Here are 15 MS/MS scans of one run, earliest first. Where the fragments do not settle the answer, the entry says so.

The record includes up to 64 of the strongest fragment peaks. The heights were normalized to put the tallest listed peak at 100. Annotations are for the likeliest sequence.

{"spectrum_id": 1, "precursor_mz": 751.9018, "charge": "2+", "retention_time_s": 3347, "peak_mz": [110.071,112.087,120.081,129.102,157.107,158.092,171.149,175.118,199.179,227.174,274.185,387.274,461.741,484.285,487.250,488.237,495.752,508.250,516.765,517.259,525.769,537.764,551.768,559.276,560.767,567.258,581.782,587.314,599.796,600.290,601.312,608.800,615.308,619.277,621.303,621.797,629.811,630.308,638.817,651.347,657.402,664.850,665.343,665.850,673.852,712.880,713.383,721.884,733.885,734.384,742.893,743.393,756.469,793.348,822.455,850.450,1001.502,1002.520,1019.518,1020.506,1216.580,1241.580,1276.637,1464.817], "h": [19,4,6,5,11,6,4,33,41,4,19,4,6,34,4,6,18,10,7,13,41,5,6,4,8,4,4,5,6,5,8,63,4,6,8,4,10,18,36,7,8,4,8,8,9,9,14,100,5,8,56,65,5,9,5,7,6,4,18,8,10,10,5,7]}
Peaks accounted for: 112.087 -> immonium R-NH3, 157.107 -> y1-H2O, 158.092 -> y1-NH3, 175.118 -> y1, 199.179 -> a2, 227.174 -> b2, 274.185 -> y2, 387.274 -> y3, 484.285 -> y4-NH3, 581.782 -> y10-NH3++, 619.277 -> b5, 629.811 -> y11-H2O++, 630.308 -> y11-NH3++, 638.817 -> y11++, 657.402 -> y6, 742.893 -> prec-H2O++, 743.393 -> prec-NH3++, 756.469 -> y7, 1276.637 -> y11
Match: LIPEQQVGVNIVR + a calcium ion in place of two protons (+37.947 Da) (site open), probability 0.90
Protein: Chaperonin GroEL (groEL, A0A0K2G9S5)

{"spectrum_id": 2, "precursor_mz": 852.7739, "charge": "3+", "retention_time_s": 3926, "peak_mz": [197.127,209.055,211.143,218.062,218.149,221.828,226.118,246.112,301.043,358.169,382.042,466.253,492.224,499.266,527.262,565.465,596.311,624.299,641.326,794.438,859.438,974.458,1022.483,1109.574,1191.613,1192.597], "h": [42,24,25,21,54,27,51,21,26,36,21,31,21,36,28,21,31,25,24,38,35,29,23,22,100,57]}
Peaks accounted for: 197.127 -> int(PV), 211.143 -> int(PL), 218.149 -> y2, 226.118 -> b2-H2O, 358.169 -> b3, 466.253 -> y9++, 527.262 -> int(PLC[+57.0215]GV), 596.311 -> y11++, 624.299 -> b6-NH3, 641.326 -> b6, 794.438 -> y8, 859.438 -> y16++, 1191.613 -> y11
Match: DKNSPVPVPLC[+57.0215]GVPYHAATGYIAK picked at isotope +2, probability 0.90
Formula: C116H180N30O33S | Protein: DNA mismatch repair protein MutS (mutS, A0A0K2GIR2)

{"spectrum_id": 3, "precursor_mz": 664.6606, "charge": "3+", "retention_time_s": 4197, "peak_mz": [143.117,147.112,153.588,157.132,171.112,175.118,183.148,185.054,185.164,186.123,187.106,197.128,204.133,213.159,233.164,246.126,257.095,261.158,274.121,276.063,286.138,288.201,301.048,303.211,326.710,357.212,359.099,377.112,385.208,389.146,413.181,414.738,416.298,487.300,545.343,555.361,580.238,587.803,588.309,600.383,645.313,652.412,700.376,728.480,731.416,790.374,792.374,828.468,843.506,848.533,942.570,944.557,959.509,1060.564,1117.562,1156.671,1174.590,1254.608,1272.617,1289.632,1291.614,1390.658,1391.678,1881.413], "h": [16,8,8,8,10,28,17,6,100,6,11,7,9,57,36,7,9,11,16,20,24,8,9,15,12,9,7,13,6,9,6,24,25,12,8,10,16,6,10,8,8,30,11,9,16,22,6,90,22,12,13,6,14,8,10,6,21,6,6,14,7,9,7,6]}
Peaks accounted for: 147.112 -> y1, 185.164 -> a2, 213.159 -> b2, 246.126 -> int(LC[+57.0215]-CO), 274.121 -> int(LC[+57.0215]), 276.063 -> int(C[+57.0215]D), 303.211 -> y2, 357.212 -> y5-H2O++, 359.099 -> int(C[+57.0215]DT-H2O), 377.112 -> int(C[+57.0215]DT), 389.146 -> int(LC[+57.0215]D), 413.181 -> int(PWE), 414.738 -> y6++, 416.298 -> y3, 545.343 -> y4, 587.803 -> y10++, 588.309 -> y10++ 13C, 645.313 -> y11++, 731.416 -> y5, 828.468 -> y6, 959.509 -> y7, 1060.564 -> y8, 1117.562 -> y9, 1174.590 -> y10, 1272.617 -> y11-NH3, 1289.632 -> y11, 1390.658 -> y12
Match: VILC[+57.0215]DTN[+0.9840]GGTMPWEIRK picked at isotope +1, probability 0.90
Formula: C86H139N23O27S2 | Protein: Citramalate synthase (NITMOv2_4464, A0A0K2GIQ1)

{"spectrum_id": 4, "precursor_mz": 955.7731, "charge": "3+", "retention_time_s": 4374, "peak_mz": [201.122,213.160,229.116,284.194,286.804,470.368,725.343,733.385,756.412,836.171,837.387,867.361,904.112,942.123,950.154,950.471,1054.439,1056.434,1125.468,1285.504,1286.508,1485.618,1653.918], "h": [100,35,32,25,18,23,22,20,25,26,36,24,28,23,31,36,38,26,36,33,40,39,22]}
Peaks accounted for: 201.122 -> a2, 229.116 -> b2, 837.387 -> y7, 867.361 -> y15-NH3++, 1054.439 -> y9, 1125.468 -> y10, 1285.504 -> y11, 1286.508 -> y11 13C, 1485.618 -> y13
Match: DIGNTKELIEQHSLC[+57.0215]AGC[+57.0215]PESMAFR picked at isotope +2, probability 0.80 / DIGN[+0.9840]TKELIEQHSLC[+57.0215]AGC[+57.0215]PESMAFR picked at isotope +1, probability 0.05
A deamidated peptide is hard to tell from a heavier isotope of the unmodified one.
Protein: Pyruvate:ferredoxin oxidoreductase, beta subunit (porB, A0A0K2G8G1)

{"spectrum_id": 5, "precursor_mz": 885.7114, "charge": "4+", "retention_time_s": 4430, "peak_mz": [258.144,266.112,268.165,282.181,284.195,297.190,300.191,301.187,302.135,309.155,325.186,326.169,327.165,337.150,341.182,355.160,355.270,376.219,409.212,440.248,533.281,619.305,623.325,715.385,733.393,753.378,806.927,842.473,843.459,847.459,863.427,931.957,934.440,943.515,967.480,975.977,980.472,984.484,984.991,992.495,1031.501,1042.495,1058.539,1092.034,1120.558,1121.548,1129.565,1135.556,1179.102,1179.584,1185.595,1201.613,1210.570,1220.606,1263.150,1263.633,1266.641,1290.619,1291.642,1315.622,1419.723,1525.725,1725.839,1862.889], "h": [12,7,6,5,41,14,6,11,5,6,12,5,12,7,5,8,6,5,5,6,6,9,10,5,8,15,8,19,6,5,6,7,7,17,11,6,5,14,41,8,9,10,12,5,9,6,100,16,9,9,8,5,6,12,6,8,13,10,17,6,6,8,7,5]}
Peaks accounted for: 258.144 -> int(SVA), 268.165 -> int(PAV), 282.181 -> int(VSL-H2O), 300.191 -> int(VSL), 325.186 -> int(PVQ), 355.160 -> int(EGPA), 533.281 -> int(PVQAH), 753.378 -> y21+++, 842.473 -> y8, 863.427 -> y16++, 931.957 -> y17++, 943.515 -> y9, 967.480 -> y18++, 1031.501 -> y19++, 1058.539 -> y10, 1120.558 -> y21-H2O++, 1129.565 -> y11, 1179.102 -> y22++, 1263.150 -> y24++, 1266.641 -> y12, 1291.642 -> y25++, 1525.725 -> y14, 1725.839 -> y16, 1862.889 -> y17
Match: LLTGSVASVEGPAVPVQAHSLC[+57.0215]VHADTPEAVSLAR picked at isotope +1, probability 0.90
Formula: C153H252N44O50S | Protein: Putative lactam utilization protein, UPF0271 family (ybgL, A0A0K2GCE1)

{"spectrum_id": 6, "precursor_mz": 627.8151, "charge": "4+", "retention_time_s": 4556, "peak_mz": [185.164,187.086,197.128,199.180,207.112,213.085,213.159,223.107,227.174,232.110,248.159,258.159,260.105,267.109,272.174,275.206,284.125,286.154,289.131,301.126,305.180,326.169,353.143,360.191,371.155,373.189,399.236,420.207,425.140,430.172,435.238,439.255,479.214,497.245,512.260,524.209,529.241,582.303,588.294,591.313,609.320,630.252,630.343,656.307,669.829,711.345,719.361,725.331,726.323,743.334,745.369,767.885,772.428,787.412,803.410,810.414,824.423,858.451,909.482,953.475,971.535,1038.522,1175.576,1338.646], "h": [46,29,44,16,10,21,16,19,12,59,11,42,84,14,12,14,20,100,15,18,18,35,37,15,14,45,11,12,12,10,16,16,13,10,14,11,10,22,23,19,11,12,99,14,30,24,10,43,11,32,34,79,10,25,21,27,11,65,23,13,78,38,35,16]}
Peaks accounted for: no assignments
Match: unidentified

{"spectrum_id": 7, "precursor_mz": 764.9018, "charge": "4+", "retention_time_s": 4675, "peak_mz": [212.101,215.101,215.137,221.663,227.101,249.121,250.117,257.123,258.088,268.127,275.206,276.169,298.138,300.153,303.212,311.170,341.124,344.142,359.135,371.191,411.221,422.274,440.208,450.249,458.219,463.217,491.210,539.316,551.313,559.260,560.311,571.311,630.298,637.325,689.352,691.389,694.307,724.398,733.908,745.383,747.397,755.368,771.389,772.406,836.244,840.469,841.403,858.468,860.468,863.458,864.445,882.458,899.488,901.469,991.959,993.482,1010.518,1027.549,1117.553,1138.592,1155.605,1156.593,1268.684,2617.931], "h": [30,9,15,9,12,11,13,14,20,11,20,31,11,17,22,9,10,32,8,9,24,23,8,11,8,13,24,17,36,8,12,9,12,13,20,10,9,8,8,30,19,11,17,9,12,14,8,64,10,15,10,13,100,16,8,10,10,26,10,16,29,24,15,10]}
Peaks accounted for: 298.138 -> int(PEA), 300.153 -> int(GEL), 303.212 -> y2, 341.124 -> int(PC[+57.0215]T-H2O), 359.135 -> int(PC[+57.0215]T), 371.191 -> int(AGEL), 411.221 -> int(PEAL), 450.249 -> y8++, 560.311 -> y5, 689.352 -> y6, 691.389 -> y12++, 745.383 -> b7, 747.397 -> y13-NH3++, 858.468 -> b8, 863.458 -> y16++, 882.458 -> y8-NH3, 899.488 -> y8, 1010.518 -> y9-NH3, 1027.549 -> y9, 1155.605 -> y10, 1268.684 -> y11
Match: ATFKPEALPC[+57.0215]TLSAGELIQQPIEAADRK picked at isotope +2, probability 0.90
Formula: C134H220N36O43S | Protein: Diaminopimelate epimerase (dapF, A0A0K2G7Y1)

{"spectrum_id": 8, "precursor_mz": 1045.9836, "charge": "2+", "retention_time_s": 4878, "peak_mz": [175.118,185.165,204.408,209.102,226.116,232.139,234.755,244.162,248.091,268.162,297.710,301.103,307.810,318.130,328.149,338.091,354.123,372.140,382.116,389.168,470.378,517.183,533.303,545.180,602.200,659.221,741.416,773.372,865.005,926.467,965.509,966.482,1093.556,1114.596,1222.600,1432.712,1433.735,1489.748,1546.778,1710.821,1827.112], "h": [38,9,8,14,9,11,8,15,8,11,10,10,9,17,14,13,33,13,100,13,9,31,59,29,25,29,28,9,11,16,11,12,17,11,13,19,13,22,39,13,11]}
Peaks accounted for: 175.118 -> y1, 268.162 -> int(GPL), 354.123 -> a3, 382.116 -> b3, 517.183 -> a4, 533.303 -> y5, 545.180 -> b4, 602.200 -> b5, 659.221 -> b6, 965.509 -> y9, 1093.556 -> y10, 1222.600 -> y11, 1489.748 -> y14, 1546.778 -> y15
Match: C[+39.9949]THYGGPLEQGLFDGTTVR, probability 0.70

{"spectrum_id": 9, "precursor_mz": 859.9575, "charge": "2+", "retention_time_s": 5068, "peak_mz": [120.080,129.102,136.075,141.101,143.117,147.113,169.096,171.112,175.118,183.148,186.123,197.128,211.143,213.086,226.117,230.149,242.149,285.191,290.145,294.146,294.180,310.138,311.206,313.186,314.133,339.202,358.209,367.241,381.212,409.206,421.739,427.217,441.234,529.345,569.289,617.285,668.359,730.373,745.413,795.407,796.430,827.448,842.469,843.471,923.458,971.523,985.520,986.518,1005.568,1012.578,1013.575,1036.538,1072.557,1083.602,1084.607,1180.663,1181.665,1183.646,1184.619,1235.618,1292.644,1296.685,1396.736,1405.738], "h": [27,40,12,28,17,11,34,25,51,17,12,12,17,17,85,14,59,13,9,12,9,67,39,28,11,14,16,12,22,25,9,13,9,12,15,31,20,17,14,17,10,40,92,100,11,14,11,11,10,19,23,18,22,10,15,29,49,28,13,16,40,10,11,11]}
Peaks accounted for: 136.075 -> immonium Y, 143.117 -> a2, 171.112 -> b2, 175.118 -> y1, 242.149 -> b3, 285.191 -> a4, 290.145 -> y2, 313.186 -> b4, 339.202 -> int(QLP), 441.234 -> int(LPTE), 617.285 -> y5, 730.373 -> y6, 842.469 -> b9-H2O, 843.471 -> b9-H2O 13C, 1072.557 -> y9, 1084.607 -> b11-NH3, 1180.663 -> b12-H2O, 1181.665 -> b12-H2O 13C, 1235.618 -> y10, 1292.644 -> y11, 1405.738 -> y12
Match: GIAALGYTLQLPTEDR picked at isotope +1, probability 0.99
Formula: C76H124N20O25 | Protein: ATP-dependent zinc metalloprotease FtsH (ftsH, A0A0K2GHB2)

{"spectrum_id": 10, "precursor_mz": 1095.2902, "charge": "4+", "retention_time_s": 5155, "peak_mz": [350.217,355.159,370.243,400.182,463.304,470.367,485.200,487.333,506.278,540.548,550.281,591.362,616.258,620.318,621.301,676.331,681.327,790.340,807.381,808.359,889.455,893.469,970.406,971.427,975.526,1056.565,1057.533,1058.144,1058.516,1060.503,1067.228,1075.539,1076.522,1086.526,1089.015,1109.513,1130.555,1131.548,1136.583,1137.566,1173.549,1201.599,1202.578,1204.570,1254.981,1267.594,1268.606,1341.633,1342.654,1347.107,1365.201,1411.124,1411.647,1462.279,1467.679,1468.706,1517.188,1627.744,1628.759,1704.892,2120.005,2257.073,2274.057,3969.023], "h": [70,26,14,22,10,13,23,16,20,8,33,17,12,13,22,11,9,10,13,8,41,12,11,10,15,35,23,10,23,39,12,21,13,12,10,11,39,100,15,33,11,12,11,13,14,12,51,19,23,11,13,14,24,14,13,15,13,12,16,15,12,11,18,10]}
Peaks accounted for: 487.333 -> y4, 616.258 -> b6, 970.406 -> b9, 1056.565 -> y9, 1136.583 -> y31+++, 1201.599 -> y21++, 1462.279 -> y26++, 2257.073 -> y20-NH3
Match: SELGNDPQEPNASDPVVLLKPMDEWTTAGTKPELDDAIRK picked at isotope +1, probability 0.50 / SELGNDPQEPN[+0.9840]ASDPVVLLKPMDEWTTAGTKPELDDAIRK, probability 0.10
A deamidated peptide is hard to tell from a heavier isotope of the unmodified one.

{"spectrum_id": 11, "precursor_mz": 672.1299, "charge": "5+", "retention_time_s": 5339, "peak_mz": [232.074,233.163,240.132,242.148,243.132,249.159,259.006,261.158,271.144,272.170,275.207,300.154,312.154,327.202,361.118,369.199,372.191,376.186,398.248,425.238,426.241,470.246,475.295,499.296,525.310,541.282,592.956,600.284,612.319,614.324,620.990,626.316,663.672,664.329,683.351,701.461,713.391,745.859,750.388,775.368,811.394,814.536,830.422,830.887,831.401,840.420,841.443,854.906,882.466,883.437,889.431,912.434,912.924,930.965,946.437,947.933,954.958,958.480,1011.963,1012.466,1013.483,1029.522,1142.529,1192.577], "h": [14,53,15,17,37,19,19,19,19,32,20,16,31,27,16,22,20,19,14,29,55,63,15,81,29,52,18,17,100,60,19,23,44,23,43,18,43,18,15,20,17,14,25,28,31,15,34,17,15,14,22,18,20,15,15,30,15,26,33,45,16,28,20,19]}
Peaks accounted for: 243.132 -> b2, 271.144 -> y5++, 300.154 -> int(LDA), 369.199 -> y3, 372.191 -> b3-H2O, 376.186 -> int(FLD), 470.246 -> y4, 541.282 -> y5, 612.319 -> y6, 683.351 -> y7, 830.422 -> y8, 883.437 -> b15-H2O++, 889.431 -> y23+++, 958.480 -> y9, 1029.522 -> y10, 1192.577 -> y11
Match: EIFLDAFAIDRYEVTNHQYAQFAAATGHR picked at isotope +2, probability 0.85
Formula: C152H220N42O45 | Protein: Sulfatase-modifying factor enzyme-like domain-containing protein (NITMOv2_3646, A0A0K2GGF1)

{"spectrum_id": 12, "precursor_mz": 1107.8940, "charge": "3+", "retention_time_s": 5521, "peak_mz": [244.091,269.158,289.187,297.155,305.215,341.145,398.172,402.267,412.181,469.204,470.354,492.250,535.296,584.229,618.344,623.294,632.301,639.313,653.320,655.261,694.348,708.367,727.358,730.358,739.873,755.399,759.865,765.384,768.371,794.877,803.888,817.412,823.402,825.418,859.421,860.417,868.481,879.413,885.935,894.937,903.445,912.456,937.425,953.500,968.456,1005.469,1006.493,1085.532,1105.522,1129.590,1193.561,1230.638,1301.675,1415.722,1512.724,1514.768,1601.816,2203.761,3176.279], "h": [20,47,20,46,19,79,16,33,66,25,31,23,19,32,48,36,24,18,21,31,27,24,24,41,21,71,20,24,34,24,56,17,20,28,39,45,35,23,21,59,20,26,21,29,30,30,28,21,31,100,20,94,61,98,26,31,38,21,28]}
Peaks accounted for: 244.091 -> int(GAD), 269.158 -> a4, 289.187 -> y3, 297.155 -> b4, 341.145 -> int(PGAD), 402.267 -> y4, 412.181 -> b5, 469.204 -> b6, 618.344 -> y6, 623.294 -> b14-H2O++, 632.301 -> b14++, 655.261 -> b8, 708.367 -> y14++, 730.358 -> b16-H2O++, 755.399 -> y7, 794.877 -> b17-H2O++, 803.888 -> b17++, 860.417 -> b18++, 868.481 -> y8, 894.937 -> b19-H2O++, 968.456 -> b11, 1105.522 -> b12, 1129.590 -> y11, 1230.638 -> y12, 1301.675 -> y13, 1415.722 -> y14, 1514.768 -> y15, 1601.816 -> y16
Match: APGADGADVTIHGTITELSVNATGGFLHTDLAAK picked at isotope +1, probability 0.99
Formula: C144H230N40O50 | Protein: Lipoprotein (NITMOv2_4015, A0A0K2GHT1)

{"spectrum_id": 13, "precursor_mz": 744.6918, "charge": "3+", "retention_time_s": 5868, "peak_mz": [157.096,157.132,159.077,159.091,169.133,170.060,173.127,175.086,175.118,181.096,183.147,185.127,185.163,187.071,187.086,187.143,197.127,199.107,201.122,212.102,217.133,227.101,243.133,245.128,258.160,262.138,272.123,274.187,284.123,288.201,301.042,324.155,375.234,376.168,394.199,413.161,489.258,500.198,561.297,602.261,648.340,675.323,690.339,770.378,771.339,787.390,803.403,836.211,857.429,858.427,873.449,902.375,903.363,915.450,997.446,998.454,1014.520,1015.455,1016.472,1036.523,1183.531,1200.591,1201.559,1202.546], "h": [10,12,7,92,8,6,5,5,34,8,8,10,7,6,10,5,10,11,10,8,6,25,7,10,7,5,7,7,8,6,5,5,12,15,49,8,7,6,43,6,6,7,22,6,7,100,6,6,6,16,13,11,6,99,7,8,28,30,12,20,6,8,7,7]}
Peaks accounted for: 157.096 -> int(VG), 159.077 -> a2, 159.091 -> immonium W, 173.127 -> int(SI-CO), 175.118 -> y1, 187.071 -> b2, 199.107 -> int(PE-CO), 201.122 -> int(SI), 212.102 -> int(GGP), 217.133 -> int(PF-CO), 227.101 -> int(PE), 245.128 -> int(PF), 284.123 -> int(GPE), 288.201 -> y2, 324.155 -> int(PEP), 375.234 -> y3, 376.168 -> int(PFM), 394.199 -> y7++, 500.198 -> int(PEGES), 561.297 -> y5, 602.261 -> int(PEPFM), 690.339 -> y6, 787.390 -> y7, 858.427 -> y8, 902.375 -> b9, 915.450 -> y9, 997.446 -> b10-H2O, 998.454 -> b10-H2O 13C, 1014.520 -> y10, 1015.455 -> b10
Match: ADGGPEPFMIW[+15.9949]VGAPEGESIR picked at isotope +1, probability 0.80 / ADGGPEPFM[+15.9949]IWVGAPEGESIR picked at isotope +1, probability 0.10
Too few site-determining ions to place the modification firmly.
Protein: BFN domain-containing protein (NITMOv2_1763, A0A0K2GB60)

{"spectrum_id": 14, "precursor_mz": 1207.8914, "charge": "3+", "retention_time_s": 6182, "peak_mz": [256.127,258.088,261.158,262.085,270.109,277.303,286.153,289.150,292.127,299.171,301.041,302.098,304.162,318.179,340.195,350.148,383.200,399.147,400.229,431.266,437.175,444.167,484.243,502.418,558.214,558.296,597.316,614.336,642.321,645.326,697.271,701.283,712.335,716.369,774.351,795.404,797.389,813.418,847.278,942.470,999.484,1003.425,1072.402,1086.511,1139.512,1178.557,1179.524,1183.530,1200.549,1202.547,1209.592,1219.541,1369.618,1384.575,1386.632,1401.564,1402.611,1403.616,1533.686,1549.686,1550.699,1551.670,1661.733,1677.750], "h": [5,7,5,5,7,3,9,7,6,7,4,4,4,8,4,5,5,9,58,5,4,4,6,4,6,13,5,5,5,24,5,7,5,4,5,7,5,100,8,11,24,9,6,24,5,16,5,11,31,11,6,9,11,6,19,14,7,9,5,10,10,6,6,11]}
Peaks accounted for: 256.127 -> int(PAS), 261.158 -> int(LF), 270.109 -> int(PDG), 286.153 -> b2, 292.127 -> int(QY), 299.171 -> int(GIQ), 302.098 -> int(DGE), 318.179 -> int(LFG), 350.148 -> int(YW), 383.200 -> y4-NH3, 399.147 -> int(PDGE), 400.229 -> y4, 431.266 -> int(LLFG), 484.243 -> y5-NH3, 558.296 -> y6, 645.326 -> y7, 716.369 -> y8, 774.351 -> b6, 795.404 -> y9-H2O, 813.418 -> y9, 942.470 -> y10, 999.484 -> y11, 1003.425 -> b8, 1086.511 -> y12, 1183.530 -> y13-NH3, 1200.549 -> y13, 1369.618 -> y14-NH3, 1386.632 -> y14, 1401.564 -> b12, 1549.686 -> y15, 1550.699 -> y15 13C, 1677.750 -> y16
Match: VWSQW[+15.9949]ADNPDGELLFGIQYWNSGEPASGTPAGR, probability 0.65

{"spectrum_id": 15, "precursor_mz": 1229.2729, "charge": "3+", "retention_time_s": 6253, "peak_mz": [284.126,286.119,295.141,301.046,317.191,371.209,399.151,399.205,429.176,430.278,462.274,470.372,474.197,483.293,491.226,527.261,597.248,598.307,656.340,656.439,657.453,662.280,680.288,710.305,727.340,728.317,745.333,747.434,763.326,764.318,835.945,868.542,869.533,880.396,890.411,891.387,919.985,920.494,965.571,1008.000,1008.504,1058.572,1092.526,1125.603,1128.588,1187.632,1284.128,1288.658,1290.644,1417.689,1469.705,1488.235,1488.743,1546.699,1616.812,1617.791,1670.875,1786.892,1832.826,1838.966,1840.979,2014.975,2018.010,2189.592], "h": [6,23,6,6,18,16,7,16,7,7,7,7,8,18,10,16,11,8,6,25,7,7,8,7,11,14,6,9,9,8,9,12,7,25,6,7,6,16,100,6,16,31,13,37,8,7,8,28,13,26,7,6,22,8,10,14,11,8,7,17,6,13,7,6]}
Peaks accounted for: 317.191 -> y3, 430.278 -> y4, 474.197 -> b5-NH3, 483.293 -> y9++, 491.226 -> b5, 656.439 -> y6, 868.542 -> y8, 891.387 -> b9, 965.571 -> y9, 1125.603 -> y10, 1288.658 -> y11, 1417.689 -> y12, 1488.743 -> y13, 1616.812 -> y14, 1786.892 -> y16
Match: AAYNAAAEEFEGLTTLPM[+15.9949]GIQAEYC[+57.0215]PPDLLIAAR picked at isotope +3, probability 0.85
Formula: C163H252N40O53S2 | Protein: Vitamin B12-dependent ribonucleotide reductase (nrdJ, A0A0K2GCN6)

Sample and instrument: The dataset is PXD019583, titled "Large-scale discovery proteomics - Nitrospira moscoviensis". Sample organism: Nitrospira moscoviensis. Experimental condition: run type: fraction series; strain: M-1; genome: NZ_CP011801.1; material: cells; medium: NOB mineral salts medium with nitrite; setting: membrane bioreactor, steady state; extract: soluble protein fraction, high pH reversed-phase fractionated; fraction: high pH fraction 6. Digested with trypsin. Mass spectrometer used: Q Exactive.